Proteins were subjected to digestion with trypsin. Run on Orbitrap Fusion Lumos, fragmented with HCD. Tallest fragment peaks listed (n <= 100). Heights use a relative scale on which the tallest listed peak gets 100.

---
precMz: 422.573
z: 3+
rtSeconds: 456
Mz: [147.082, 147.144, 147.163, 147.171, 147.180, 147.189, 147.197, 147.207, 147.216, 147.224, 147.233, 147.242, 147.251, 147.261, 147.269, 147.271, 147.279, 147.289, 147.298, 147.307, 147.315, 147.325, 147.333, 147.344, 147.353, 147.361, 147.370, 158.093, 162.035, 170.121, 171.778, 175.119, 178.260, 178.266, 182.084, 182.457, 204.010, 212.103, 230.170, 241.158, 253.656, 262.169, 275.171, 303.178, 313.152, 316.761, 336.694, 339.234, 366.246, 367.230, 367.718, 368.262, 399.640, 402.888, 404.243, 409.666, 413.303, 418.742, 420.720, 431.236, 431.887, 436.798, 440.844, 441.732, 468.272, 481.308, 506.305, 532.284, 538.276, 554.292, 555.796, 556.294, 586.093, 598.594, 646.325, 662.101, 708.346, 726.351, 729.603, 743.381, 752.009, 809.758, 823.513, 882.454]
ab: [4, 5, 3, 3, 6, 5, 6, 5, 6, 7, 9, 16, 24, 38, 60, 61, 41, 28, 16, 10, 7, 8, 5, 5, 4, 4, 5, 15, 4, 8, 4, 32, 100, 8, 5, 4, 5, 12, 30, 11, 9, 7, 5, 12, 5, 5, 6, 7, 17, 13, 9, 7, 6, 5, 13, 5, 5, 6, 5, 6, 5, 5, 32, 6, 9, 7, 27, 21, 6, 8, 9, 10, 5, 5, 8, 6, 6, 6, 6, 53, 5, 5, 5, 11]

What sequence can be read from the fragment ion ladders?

From precursor m/z 422.573 and charge 3+, the neutral mass comes to 1264.697 Da.

y ladder as read from the C-terminus, with water plus a proton (19.018) as the base:
y1 175.119: +156.101 = R
y2 303.178: +128.059 = Q
y3 431.236: +128.058 = Q
y4 532.284: +101.048 = T
y5 646.325: +114.041 = N
y6 743.381: +97.056 = P
How far from the last y ion to MH+? 522.32 = a gap that may be H + R, after taking off the terminal +229.16 (this step gives no order)

These steps get as far as [522.32 Da]PNTQQR, leaving the gaps open.

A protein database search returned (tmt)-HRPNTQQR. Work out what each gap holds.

Gap 522.32 -> (tmt)-HR (522.323)
Calculated mass 1264.695 Da; observed 1264.697 Da.

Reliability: almost certain, 99%
Peak identities:
ion	m/z
y1-NH3	158.093
y1	175.119
tag ion	230.170
b2-NH3^2+	253.656
b2^2+	262.169
y2	303.178
internal PNT	313.152
a1	339.234
b1	367.230
b4^2+	367.718
y3	431.236
y7-NH3^2+	441.732
b2-NH3	506.305
y4	532.284
y5	646.325
y6-NH3	726.351
y6	743.381
y7-NH3	882.454